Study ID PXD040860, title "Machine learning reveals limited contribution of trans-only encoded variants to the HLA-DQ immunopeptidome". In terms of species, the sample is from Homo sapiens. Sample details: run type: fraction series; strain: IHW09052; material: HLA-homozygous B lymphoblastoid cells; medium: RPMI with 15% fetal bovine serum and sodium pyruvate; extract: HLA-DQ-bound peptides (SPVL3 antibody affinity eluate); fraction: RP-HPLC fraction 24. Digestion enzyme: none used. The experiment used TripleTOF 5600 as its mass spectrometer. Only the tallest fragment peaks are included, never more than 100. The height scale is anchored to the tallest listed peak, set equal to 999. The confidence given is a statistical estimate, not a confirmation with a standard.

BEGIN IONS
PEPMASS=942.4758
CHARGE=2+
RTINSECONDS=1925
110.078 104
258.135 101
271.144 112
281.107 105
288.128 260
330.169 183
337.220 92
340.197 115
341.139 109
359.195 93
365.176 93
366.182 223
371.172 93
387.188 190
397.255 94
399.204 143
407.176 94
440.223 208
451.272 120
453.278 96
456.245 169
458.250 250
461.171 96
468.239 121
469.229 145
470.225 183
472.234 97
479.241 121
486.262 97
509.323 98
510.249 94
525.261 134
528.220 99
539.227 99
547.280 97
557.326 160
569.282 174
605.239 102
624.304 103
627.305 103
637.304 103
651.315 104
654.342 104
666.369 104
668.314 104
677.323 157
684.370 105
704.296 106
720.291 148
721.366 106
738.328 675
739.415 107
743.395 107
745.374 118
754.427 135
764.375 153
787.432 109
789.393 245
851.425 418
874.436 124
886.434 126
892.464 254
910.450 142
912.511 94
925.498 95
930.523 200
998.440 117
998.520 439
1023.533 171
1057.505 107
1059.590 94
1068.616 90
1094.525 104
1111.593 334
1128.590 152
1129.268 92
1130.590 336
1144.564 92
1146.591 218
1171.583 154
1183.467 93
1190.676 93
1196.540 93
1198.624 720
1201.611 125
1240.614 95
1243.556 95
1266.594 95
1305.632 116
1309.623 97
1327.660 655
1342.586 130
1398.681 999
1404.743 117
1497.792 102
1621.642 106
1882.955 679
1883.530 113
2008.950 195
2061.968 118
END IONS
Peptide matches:
#1 VTEGVAESLFLPRTDYS: 99%
Modifications: none
Formula: C84H130N20O29
Precursor error: +3.1 ppm
Intensity explained: 32%
Backbone bonds with an ion: 9 of 16
Protein: HLA class II histocompatibility antigen, DP alpha 1 chain (HLA-DPA1, P20036)
Neutral mass: 1882.937 Da
Residues the ladder does not order: V1-E3, P12-S17
Annotated peaks: 330.169 is b3 | 359.195 is a4 | 387.188 is b4 | 468.239 is b5-H2O | 486.262 is b5 | 547.280 is y9-H2O²⁺ | 668.314 is b7-H2O | 738.328 is y6 | 851.425 is y7 | 886.434 is b9 | 1111.593 is y9 | 1128.590 is b11-H2O | 1146.591 is b11 | 1198.624 is y10 | 1309.623 is y11-H2O | 1327.660 is y11 | 1398.681 is y12